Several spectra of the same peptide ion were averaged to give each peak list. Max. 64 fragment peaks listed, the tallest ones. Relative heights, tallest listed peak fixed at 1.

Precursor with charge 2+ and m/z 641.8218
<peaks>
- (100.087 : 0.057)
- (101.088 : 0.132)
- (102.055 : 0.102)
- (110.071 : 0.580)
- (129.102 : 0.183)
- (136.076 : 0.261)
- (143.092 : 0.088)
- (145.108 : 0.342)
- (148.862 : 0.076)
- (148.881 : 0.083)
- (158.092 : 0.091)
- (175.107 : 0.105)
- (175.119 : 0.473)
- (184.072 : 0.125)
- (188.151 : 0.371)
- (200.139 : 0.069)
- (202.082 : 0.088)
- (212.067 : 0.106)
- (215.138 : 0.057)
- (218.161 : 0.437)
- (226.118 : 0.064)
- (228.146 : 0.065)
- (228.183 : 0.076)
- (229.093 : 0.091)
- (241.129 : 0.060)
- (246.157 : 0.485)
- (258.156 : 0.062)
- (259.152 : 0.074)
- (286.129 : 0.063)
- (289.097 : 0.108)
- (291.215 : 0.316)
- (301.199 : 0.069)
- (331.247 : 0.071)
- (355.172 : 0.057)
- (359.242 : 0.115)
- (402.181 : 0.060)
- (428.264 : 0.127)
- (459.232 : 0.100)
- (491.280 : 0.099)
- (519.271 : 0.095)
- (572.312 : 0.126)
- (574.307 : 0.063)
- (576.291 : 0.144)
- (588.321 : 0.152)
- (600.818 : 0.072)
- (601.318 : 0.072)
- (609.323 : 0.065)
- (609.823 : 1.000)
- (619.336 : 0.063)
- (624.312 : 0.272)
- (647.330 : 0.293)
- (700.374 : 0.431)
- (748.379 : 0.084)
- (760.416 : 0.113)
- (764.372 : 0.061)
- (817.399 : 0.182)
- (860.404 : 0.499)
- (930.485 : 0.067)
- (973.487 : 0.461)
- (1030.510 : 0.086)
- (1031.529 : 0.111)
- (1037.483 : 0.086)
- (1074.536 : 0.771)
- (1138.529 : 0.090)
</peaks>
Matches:
1. [+144.1021]-TLC[+57.0215]GALSNM[+15.9949]R 0.99
Theoretical neutral mass: 1281.6291 Da | Share of listed intensity explained: 51% | Backbone bonds with an ion: 7 of 9 | From protein: Calcium-dependent protein kinase 1 (CDPK1, P62344) | Residues: 339-348 | Protein's organism: Plasmodium falciparum | Order not fixed by the main ion series: S7-M9
Annotation: 175.119 y1 +R, 764.372 y7, 1037.483 y9 +LC[+57.0215], 246.157 b1 +[+144.1021]-T, 359.242 b2 +L, 519.271 b3 +C[+57.0215], 576.291 b4 +G, 647.330 b5 +A, 760.416 b6 +L, 158.092 y1-NH3, 258.156 y2-CH4SO, 459.232 y4-CH4SO, 572.312 y5-CH4SO, 700.374 y7-CH4SO, 860.404 y8-CH4SO, 973.487 y9-CH4SO, 218.161 a1, 331.247 a2, 491.280 a3, 619.336 a5, 609.823 prec-CH4SO++, 289.097 internal C[+57.0215]GA, 402.181 internal LC[+57.0215]GA, 145.108 cleaved tag

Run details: The biological source of the sample is Plasmodium falciparum. MS/MS fragmentation: HCD.